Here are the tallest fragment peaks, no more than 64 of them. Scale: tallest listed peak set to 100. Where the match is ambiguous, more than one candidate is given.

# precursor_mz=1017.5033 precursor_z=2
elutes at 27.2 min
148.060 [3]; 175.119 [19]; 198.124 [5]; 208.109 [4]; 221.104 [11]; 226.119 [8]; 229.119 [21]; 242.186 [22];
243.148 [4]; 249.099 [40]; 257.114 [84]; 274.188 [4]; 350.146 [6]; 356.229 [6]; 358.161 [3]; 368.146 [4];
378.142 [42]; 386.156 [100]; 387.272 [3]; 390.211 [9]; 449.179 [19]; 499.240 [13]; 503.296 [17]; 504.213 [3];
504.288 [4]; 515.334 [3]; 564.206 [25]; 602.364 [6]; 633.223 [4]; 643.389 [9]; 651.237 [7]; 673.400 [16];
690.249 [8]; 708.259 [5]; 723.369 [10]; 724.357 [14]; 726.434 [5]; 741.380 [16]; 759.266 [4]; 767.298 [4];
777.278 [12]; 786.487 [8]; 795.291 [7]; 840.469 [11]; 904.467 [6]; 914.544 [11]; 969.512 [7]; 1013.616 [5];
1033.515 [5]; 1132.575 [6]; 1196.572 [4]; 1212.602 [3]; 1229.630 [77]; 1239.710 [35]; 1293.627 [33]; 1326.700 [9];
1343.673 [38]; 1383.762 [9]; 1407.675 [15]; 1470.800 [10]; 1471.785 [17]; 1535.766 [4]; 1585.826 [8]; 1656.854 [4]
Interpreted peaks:
- 175.119: y1
- 221.104: a2
- 249.099: b2
- 350.146: a3
- 378.142: b3
- 390.211: y3
- 449.179: b4
- 503.296: y4
- 564.206: b5
- 602.364: y5
- 633.223: b6-H2O
- 651.237: b6
- 673.400: y6
- 690.249: b7-H2O
- 708.259: b7
- 767.298: a8
- 777.278: b8-H2O
- 786.487: y7
- 795.291: b8
- 914.544: y8
- 1013.616: y9
- 1239.710: y11
- 1383.762: y13
- 1470.800: y14
- 1585.826: y15
- 1656.854: y16
Call: [-17.0265]-QHEADSGSPEVQIAVLTNR, probability 0.99
Elemental formula: C85H136N26O32
Calculated mass: 2032.9814 Da
Backbone bonds with an ion: 15 of 18
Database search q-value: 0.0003
Order taken from the database: Q1-H2, P9-E10, T17-N18

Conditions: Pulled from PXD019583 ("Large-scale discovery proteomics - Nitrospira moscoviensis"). The material is from Nitrospira moscoviensis. The sample: strain: M-1; genome: NZ_CP011801.1; material: cells; medium: NOB mineral salts medium with nitrite; setting: membrane bioreactor, steady state; extract: membrane protein fraction (DDM solubilised). Digestion of the proteins employed trypsin. What were the spectra measured on? Q Exactive.